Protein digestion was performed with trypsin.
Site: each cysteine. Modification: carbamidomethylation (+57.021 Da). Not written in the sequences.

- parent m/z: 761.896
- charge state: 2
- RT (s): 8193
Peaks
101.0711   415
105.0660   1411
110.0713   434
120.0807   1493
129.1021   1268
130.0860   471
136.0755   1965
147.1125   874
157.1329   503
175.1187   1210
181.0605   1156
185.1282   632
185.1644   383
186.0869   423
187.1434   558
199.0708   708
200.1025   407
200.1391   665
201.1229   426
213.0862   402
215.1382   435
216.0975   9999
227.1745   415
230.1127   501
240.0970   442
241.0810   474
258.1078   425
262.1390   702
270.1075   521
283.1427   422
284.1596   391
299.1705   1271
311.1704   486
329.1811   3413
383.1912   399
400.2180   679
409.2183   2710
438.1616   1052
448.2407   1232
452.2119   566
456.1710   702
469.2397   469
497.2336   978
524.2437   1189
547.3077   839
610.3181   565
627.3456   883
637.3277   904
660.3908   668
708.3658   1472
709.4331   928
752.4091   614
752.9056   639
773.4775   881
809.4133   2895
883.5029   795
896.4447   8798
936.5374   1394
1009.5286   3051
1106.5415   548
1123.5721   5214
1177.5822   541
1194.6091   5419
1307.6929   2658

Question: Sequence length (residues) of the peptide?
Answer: 14 residues in total.

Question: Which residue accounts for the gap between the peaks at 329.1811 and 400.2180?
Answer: The spacing of 71.0369 matches alanine (A), whose residue mass is 71.0371.

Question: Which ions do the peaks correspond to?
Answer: 175.1187 is y1 +R, 409.2183 is y3 +SF, 524.2437 is y4 +D, 637.3277 is y5 +L, 708.3658 is y6 +A, 809.4133 is y7 +T, 896.4447 is y8 +S, 1009.5286 is y9 +L, 1123.5721 is y10 +N, 1194.6091 is y11 +A, 1307.6929 is y12 +L, 216.0975 is b2 +SQ, 329.1811 is b3 +L, 400.2180 is b4 +A, 627.3456 is b6 +NL, 1106.5415 is y10-NH3, 1177.5822 is y11-NH3, 199.0708 is b2-NH3, 311.1704 is b3-H2O, 383.1912 is b4-NH3, 497.2336 is b5-NH3, 610.3181 is b6-NH3, 157.1329 is int(LA-CO), 185.1282 is int(LA), 186.0869 is int(AN), 201.1229 is int(LS), 299.1705 is int(LAN), 101.0711 is immonium Q, 120.0807 is immonium F

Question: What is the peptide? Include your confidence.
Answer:
#1 SQLANLSTALDSFR 0.99

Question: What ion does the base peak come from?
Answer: m/z 216.0975 is labelled b2, which refers to the first 2 residues (SQ), charge 1+.

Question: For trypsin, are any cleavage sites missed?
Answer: Missed cleavages: none.